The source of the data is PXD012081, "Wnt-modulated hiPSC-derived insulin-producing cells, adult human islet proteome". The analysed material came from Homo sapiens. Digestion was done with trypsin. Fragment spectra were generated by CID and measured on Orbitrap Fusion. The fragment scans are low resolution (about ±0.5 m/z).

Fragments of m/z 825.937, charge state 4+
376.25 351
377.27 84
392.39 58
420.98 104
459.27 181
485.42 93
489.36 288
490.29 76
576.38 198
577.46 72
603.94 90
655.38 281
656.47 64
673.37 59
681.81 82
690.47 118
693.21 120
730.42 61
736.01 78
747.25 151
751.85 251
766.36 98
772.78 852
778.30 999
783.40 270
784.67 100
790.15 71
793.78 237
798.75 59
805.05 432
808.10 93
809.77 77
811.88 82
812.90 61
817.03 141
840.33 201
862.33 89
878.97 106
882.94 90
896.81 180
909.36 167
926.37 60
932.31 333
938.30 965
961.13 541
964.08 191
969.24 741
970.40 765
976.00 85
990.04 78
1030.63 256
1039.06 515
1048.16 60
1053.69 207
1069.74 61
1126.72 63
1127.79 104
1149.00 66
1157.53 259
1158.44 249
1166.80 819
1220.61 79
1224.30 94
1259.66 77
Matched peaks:
376.25	y1
489.36	y2
576.38	y3
690.47	y4
862.33	y6
811.88	y13++
1039.06	y15++
693.21	y15+++
1166.80	y18++
778.30	y18+++
1259.66	y20++
882.94	y21+++
459.27	b2
655.38	b4
783.40	b5
485.42	b7++
896.81	b13++
961.13	b14++
1053.69	b16++
1220.61	b19++
673.37	y4-NH3
730.42	y5-NH3
766.36	b5-NH3
377.27	y1 M+1
490.29	y2 M+1
577.46	y3 M+1
656.47	b4 M+1
Possible sequences:
1) [TMT6plex]-TQPVQGEPSAPK[TMT6plex]LEGQM[Oxidation]GEDGNSIK[TMT6plex]	0.99
PTMs: a TMT 6/10/11-plex tag on the N-terminus, a TMT 6/10/11-plex tag on K12, oxidation on M17 and a TMT 6/10/11-plex tag on K25 | Molecular formula: C132[13C]12H237N34[15N]3O48S | Bond coverage: 14 of 24 | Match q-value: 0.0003 | Protein: Neural cell adhesion molecule 1 (NCAM1, P13591) | Location: 605-629 | Species: Homo sapiens | Observed mass: 3299.719 Da | Stretches of unproven order: T1-Q2, P3-V4, G6-E7, P8-A10, P11-K12, G15-Q16, M17-E19, D20-G21